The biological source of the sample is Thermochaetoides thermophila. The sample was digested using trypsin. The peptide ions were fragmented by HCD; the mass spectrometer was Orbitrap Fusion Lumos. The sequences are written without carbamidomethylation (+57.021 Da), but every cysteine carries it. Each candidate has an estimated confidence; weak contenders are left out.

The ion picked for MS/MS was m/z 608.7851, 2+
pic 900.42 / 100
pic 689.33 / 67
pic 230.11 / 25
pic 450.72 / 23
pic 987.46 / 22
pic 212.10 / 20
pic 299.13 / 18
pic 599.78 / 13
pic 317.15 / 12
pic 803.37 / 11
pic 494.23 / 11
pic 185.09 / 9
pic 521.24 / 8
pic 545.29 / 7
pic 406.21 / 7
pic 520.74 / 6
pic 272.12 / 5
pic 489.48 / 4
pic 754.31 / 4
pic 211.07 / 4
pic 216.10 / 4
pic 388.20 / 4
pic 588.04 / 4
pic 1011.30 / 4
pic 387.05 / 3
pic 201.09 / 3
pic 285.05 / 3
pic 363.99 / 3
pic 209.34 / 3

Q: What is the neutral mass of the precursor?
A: It comes to 1215.556 Da, via (m/z − 1.00728) × 2.

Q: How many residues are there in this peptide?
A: Its length is 12 residues.

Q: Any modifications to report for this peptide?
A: Negative.

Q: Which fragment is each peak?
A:
y3	406.21
y4	521.24
y6	689.33
y7	803.37
y8	900.42
y8²⁺	450.72
y9	987.46
y9²⁺	494.23
b3	230.11
b4	317.15
y3-H2O	388.20
y10-H2O²⁺	520.74
b3-H2O	212.10
b4-H2O	299.13
parent-H2O²⁺	599.78
int. SP	185.09
int. GAS	216.10

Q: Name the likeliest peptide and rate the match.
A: TGASPNPADQMK (99%)

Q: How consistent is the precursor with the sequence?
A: The calculated m/z equals 608.7850; accordingly, the error equals +0.2 ppm.

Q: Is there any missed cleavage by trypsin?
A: Zero.

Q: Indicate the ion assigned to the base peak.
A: The signal at m/z 900.42 is annotated y8: the last 8 residues (PNPADQMK), charge 1+.